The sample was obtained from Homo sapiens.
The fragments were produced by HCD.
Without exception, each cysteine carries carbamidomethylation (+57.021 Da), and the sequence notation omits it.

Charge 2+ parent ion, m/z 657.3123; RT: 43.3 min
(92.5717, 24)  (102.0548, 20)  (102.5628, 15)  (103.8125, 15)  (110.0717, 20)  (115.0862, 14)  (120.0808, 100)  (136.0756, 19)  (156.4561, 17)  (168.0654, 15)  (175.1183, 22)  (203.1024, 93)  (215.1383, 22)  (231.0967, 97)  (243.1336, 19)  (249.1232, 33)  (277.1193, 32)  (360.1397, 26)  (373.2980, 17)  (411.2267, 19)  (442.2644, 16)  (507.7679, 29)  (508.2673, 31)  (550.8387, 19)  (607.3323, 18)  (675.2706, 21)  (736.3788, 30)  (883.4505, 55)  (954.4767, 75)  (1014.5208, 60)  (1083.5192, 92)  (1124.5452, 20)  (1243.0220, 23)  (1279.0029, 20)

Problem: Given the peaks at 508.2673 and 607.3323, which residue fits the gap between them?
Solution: The gap comes to 99.0650. The residue that fits is valine (V), residue mass 99.0684.

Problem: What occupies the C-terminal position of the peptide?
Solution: Arginine, i.e. R.

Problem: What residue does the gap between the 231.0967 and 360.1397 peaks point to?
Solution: The match is glutamate (E): gap 129.0430, residue mass 129.0426.

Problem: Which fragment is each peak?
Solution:
120.0808 imm(F)
231.0967 b2
203.1024 a2
1083.5192 y8
954.4767 y7
883.4505 y6
249.1232 internal FE-CO
277.1193 internal FE
508.2673 y3
736.3788 y5
360.1397 b3
175.1183 y1
102.0548 imm(E)
607.3323 y4

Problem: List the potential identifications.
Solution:
#1 TEEAFEVFWR (prob. 0.99)

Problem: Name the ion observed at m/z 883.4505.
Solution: The signal at m/z 883.4505 is annotated y6: the last 6 residues (FEVFWR), charge 1+.